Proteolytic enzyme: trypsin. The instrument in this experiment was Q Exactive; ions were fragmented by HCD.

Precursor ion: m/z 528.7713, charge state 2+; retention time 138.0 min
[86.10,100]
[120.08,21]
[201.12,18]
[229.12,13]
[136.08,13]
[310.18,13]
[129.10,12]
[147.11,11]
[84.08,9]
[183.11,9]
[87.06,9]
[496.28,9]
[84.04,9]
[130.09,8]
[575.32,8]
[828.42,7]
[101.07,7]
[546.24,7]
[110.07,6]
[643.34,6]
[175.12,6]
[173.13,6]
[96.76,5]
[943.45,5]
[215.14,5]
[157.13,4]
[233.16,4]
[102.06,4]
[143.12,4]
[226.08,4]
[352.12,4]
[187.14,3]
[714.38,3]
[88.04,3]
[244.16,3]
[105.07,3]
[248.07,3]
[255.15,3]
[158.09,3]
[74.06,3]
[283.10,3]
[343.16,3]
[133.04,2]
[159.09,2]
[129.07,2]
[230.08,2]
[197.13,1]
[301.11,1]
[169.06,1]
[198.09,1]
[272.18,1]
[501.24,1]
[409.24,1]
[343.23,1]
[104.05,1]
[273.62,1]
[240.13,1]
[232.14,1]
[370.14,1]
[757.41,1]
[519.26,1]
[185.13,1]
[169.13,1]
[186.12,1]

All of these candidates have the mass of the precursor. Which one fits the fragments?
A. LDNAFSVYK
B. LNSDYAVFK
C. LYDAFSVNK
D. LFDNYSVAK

Result: A, LDNAFSVYK. Matched ions (b and y): 10 for A, 2 for B, 2 for C and 2 for D.

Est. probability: 99%
Interpreted peaks:
y1	147.11
y2	310.18
y3	409.24
y4	496.28
y5	643.34
y6	714.38
y7	828.42
y8	943.45
b2	229.12
b3	343.16
y1-18	129.10
y1-17	130.09
a2	201.12
internal-DN	230.08
internal-DNA	301.11
imm K-17	84.08
imm L/I	86.10
imm N	87.06
imm D	88.04
imm F	120.08
imm Y	136.08